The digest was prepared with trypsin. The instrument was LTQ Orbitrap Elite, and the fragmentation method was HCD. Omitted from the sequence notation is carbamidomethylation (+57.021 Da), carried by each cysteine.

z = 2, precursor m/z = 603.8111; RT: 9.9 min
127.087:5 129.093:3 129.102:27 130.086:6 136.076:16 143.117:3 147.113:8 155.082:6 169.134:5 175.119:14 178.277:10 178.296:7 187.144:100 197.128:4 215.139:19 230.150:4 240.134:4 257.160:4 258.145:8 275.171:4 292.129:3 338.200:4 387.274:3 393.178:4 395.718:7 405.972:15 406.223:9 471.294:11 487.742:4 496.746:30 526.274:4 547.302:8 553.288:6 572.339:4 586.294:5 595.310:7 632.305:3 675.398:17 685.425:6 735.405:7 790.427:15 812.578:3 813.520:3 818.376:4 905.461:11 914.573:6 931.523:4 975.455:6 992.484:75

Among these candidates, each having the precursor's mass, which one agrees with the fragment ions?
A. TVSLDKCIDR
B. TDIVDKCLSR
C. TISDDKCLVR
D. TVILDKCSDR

Final answer: C, TISDDKCLVR. Matched b and y fragment ions: 2 for A, 2 for B, 12 for C and 2 for D.

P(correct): 0.99
Annotation:
  175.119 y1
  387.274 y3
  547.302 y4
  675.398 y5
  338.200 y5^2+
  790.427 y6
  395.718 y6^2+
  905.461 y7
  992.484 y8
  496.746 y8^2+
  553.288 y9^2+
  215.139 b2
  257.160 y2-NH3
  975.455 y8-NH3
  487.742 y8-H2O^2+
  197.128 b2-H2O
  187.144 a2